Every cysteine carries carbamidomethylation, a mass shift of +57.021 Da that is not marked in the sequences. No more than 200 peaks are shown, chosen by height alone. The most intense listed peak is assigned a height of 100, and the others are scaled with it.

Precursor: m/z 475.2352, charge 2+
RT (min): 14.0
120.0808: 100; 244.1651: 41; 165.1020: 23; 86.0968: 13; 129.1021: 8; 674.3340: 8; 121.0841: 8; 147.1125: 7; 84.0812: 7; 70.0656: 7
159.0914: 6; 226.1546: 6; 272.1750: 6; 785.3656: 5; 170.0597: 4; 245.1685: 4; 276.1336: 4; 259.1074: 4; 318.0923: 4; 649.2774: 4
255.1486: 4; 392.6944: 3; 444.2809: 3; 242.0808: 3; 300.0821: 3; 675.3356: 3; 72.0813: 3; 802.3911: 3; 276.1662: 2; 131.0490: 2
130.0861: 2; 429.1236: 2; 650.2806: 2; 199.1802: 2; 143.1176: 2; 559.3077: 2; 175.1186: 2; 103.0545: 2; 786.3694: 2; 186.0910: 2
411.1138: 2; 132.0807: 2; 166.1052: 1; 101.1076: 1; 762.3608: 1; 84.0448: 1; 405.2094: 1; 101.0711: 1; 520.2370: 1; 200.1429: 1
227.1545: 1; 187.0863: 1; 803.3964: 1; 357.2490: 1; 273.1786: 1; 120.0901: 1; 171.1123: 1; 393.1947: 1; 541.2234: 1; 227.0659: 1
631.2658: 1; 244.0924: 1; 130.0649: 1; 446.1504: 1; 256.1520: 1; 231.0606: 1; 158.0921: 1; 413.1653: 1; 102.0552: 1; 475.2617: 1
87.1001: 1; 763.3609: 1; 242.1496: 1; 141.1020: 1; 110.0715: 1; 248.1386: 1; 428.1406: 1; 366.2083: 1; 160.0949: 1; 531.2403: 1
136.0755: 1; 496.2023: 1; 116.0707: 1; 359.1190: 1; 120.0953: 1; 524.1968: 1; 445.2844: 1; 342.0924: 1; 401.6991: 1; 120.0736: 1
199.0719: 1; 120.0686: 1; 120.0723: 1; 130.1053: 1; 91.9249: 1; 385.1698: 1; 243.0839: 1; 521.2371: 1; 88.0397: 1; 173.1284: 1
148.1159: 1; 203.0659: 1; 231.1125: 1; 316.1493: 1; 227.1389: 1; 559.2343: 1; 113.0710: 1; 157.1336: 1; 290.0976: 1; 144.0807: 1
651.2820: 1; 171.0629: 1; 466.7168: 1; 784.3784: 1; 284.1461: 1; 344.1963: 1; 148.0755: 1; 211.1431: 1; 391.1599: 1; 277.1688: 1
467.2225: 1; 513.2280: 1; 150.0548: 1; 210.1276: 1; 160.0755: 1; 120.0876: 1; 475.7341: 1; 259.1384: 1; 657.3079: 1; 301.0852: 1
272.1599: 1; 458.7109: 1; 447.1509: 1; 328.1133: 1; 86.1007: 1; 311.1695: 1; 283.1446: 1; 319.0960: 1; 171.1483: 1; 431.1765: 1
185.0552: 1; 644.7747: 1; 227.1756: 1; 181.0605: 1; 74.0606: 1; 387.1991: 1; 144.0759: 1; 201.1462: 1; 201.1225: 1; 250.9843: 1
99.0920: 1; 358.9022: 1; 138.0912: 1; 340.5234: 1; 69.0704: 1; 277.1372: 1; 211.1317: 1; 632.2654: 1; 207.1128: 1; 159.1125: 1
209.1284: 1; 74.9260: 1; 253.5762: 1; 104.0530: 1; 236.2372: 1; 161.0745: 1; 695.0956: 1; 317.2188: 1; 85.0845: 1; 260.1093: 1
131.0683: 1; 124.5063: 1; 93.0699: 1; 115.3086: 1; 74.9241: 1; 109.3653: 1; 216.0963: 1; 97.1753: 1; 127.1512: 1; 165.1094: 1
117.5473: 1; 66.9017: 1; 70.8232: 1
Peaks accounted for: 70.0656 imm. P, 84.0448 imm. Q-NH3, 84.0812 imm. K-NH3, 85.0845 imm. K-NH3 M+1, 86.0968 imm. L/I, 87.1001 imm. L/I M+1, 88.0397 imm. D, 101.0711 imm. Q, 101.1076 imm. K, 120.0808 imm. F, 129.1021 y1-H2O+, 130.0861 y1-NH3+, 130.1053 y1-H2O+ M+1, 147.1125 y1+, 148.1159 y1+ M+1, 173.1284 int(SL-CO), 185.0552 int(DS-H2O), 201.1225 int(SL), 203.0659 int(DS), 211.1431 int(LP), 216.0963 int(QD-CO), 226.1546 y2-H2O+, 227.1389 y2-NH3+, 231.0606 int(DD), 244.0924 int(QD), 244.1651 y2+, 245.1685 y2+ M+1, 248.1386 a2+, 259.1074 b2-NH3+, 260.1093 b2-NH3+ M+1, 276.1336 b2+, 277.1372 b2+ M+1, 300.0821 int(DDS-H2O), 301.0852 int(DDS-H2O) M+1, 316.1493 int(DSL), 318.0923 int(DDS), 319.0960 int(DDS) M+1, 357.2490 y3+, 359.1190 int(QDD), 391.1599 b3+, 392.6944 y7-H2O++, 393.1947 y7-H2O++ M+1, 401.6991 y7++, 431.1765 int(DDSL), 444.2809 y4+, 445.2844 y4+ M+1, 446.1504 int(QDDS), 447.1509 int(QDDS) M+1, 466.7168 parent-NH3++, 467.2225 parent-NH3++ M+1, 559.3077 y5+, 657.3079 y6-NH3+, 674.3340 y6+, 675.3356 y6+ M+1, 784.3784 y7-H2O+, 785.3656 y7-NH3+, 786.3694 y7-NH3+ M+1, 802.3911 y7+, 803.3964 y7+ M+1
Putative peptide: FQDDSLPK
Certainty: near certain
Precursor mass error: +0.6 ppm
Intensity explained: 67%
Backbone bonds with an ion: 7 of 7
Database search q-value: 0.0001
Species: Coprothermobacter proteolyticus
Neutral mass: 948.456 Da
Residues whose order the peaks leave open: none

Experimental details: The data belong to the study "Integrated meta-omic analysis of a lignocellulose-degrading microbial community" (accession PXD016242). Experimental condition: organism: SEM1b microbial consortium (Ruminiclostridium thermocellum, Coprothermobacter proteolyticus, Methanothermobacter thermautotrophicus and others); material: cells from culture; medium: spruce cellulose medium; time: 13 h. Peptides were generated by digestion with trypsin. Run on Q Exactive, fragmented with HCD.